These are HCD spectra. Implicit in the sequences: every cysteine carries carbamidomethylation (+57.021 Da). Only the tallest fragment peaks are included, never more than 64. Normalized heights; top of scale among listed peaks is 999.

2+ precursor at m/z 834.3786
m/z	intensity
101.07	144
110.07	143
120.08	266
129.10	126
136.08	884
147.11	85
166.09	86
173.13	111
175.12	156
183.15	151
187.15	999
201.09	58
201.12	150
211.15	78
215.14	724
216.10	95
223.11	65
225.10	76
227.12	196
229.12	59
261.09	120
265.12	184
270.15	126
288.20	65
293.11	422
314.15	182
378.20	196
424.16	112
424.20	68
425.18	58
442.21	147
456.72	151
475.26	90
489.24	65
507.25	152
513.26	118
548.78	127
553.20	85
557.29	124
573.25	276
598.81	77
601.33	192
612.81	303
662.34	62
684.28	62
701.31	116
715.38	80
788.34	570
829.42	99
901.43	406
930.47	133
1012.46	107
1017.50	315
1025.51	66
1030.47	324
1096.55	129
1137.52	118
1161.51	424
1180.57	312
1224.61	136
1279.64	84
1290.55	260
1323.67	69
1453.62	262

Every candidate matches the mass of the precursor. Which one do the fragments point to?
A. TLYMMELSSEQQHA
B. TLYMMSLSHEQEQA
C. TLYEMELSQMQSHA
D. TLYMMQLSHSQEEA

Selected: C, TLYEMELSQMQSHA. The counts of b and y ions that match are 5 for A, 4 for B, 14 for C and 4 for D.

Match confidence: 99%
Peak identities:
101.07	imm. Q
110.07	imm. H
136.08	imm. Y
173.13	int. LS-CO
187.15	a2
201.12	int. LS
215.14	b2
216.10	int. SQ
225.10	int. SH
227.12	y2
261.09	int. EM
265.12	int. YE-CO
293.11	int. YE
314.15	y3
378.20	b3
424.16	int. YEM
424.20	y4-H2O
425.18	y4-NH3
442.21	y4
489.24	b4-H2O
507.25	b4
553.20	int. YEME
573.25	y5
684.28	y6-NH3
701.31	y6
788.34	y7
901.43	y8
1012.46	y9-H2O
1030.47	y9
1161.51	y10
1290.55	y11
1453.62	y12
Probable second peptide in the scan: PLSNAYHELAQVYSTNNPSELR (3+), giving y1 175.12, b2 211.15, y2 288.20, y5 601.33, y6 715.38, y7 829.42, y8 930.47, y9 1017.50, b9 1025.51, b10 1096.55, y10 1180.57, b11 1224.61, y11 1279.64, b12 1323.67